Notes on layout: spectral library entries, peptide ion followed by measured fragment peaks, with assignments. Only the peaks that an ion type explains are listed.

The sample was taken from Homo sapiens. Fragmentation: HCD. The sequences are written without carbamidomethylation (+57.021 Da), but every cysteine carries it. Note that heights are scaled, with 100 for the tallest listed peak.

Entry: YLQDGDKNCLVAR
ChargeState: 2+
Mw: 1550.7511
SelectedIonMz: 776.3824
mz_values: [101.071, 136.075, 175.119, 244.092, 244.130, 246.156, 249.159, 277.154, 345.224, 357.177, 405.214, 458.309, 516.766, 574.280, 618.338, 629.303, 629.796, 638.307, 694.851, 732.382, 767.383, 767.867, 860.473, 917.403, 1032.522, 1147.552, 1258.585, 1275.609]
intensity_values: [67, 100, 40, 17, 9, 21, 87, 26, 14, 11, 12, 10, 17, 12, 13, 33, 89, 41, 33, 30, 9, 20, 32, 12, 49, 52, 13, 37]
assignment: ["immonium Q", "immonium Y", "y1+", "internal QD", "internal DK", "y2+", "a2+", "b2+", "y3+", "internal LQD", "b3+", "y4+", "y9++", "y10++", "y5+", "y11-H2O++", "y11-NH3++", "y11++", "y12++", "y6+", "prec-H2O++", "prec-NH3++", "y7+", "b8-NH3+", "y9+", "y10+", "y11-NH3+", "y11+"]
Match probability: 0.99

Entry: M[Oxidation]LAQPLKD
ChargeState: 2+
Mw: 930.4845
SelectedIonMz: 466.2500
mz_values: [183.149, 197.129, 200.104, 211.144, 226.119, 233.132, 242.187, 245.114, 261.127, 262.140, 268.167, 332.164, 339.202, 339.240, 375.223, 396.225, 410.239, 434.252, 460.223, 472.277, 493.281, 582.324, 583.311, 606.363, 671.376, 784.456]
intensity_values: [14, 21, 13, 16, 3, 100, 12, 13, 59, 74, 22, 36, 11, 34, 11, 19, 4, 13, 14, 93, 4, 26, 34, 8, 35, 9]
assignment: ["internal PL-CO", "b2-CH4SO+", "internal AQ", "internal PL", "internal QP", "a2+", "internal LK", "y2-NH3+", "b2+", "y2+", "b3-CH4SO+", "b3+", "internal QPL", "internal PLK", "y3+", "b4-CH4SO+", "internal LAQP", "prec-CH4SO++", "b4+", "y4+", "b5-CH4SO+", "y5-H2O+", "y5-NH3+", "b6-CH4SO+", "y6+", "y7+"]
Match probability: 0.99

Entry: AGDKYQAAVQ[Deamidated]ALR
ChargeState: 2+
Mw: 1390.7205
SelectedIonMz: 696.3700
mz_values: [136.076, 175.119, 314.172, 354.178, 359.240, 372.190, 407.192, 488.283, 507.257, 535.253, 574.824, 587.354, 658.388, 729.427, 734.348, 840.459, 857.485, 1020.549]
intensity_values: [8, 24, 9, 14, 18, 16, 8, 10, 7, 35, 14, 18, 43, 71, 4, 24, 77, 100]
assignment: ["immonium Y", "y1+", "internal Q[Deamidated]AL", "b4-H2O+", "y3+", "b4+", "internal DKY", "y4+", "a5+", "b5+", "y10++", "y5+", "y6+", "y7+", "b7+", "y8-NH3+", "y8+", "y9+"]
Match probability: 0.99

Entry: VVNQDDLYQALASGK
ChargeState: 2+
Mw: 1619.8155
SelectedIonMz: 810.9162
mz_values: [101.071, 129.103, 130.087, 136.076, 147.113, 171.149, 186.124, 199.144, 204.135, 214.119, 243.109, 291.166, 313.188, 342.179, 344.193, 358.136, 362.204, 475.288, 546.326, 645.819, 657.362, 674.385, 837.447, 950.525, 1180.587, 1181.587, 1291.626, 1422.689, 1423.680]
intensity_values: [10, 36, 16, 26, 36, 100, 8, 48, 29, 11, 47, 65, 21, 6, 7, 15, 61, 28, 34, 7, 13, 25, 48, 14, 32, 32, 6, 8, 11]
assignment: ["immonium Q", "y1-H2O+", "y1-NH3+", "immonium Y", "y1+", "a2+", "y2-H2O+", "b2+", "y2+", "internal VN", "internal NQ", "y3+", "b3+", "internal VNQ", "y4-H2O+", "internal NQD", "y4+", "y5+", "y6+", "y12-H2O++", "y7-NH3+", "y7+", "y8+", "y9+", "y11+", "y11+ M+1", "y12-NH3+", "y13+", "y13+ M+1"]
Match probability: 0.99

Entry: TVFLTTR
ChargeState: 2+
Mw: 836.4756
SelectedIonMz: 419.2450
mz_values: [120.081, 158.092, 173.128, 175.119, 201.123, 203.102, 233.165, 259.140, 261.159, 276.166, 310.181, 348.191, 360.187, 377.214, 472.287, 490.298, 619.355, 620.342, 637.366, 736.434]
intensity_values: [9, 1, 72, 5, 15, 1, 6, 3, 3, 2, 1, 2, 4, 15, 1, 18, 2, 3, 100, 2]
assignment: ["immonium F", "y1-NH3+", "a2+", "y1+", "b2+", "internal TT", "internal FL-CO", "y2-NH3+", "internal FL", "y2+", "y5-H2O++", "b3+", "y3-NH3+", "y3+", "y4-H2O+", "y4+", "y5-H2O+", "y5-NH3+", "y5+", "y6+"]
Match probability: 0.99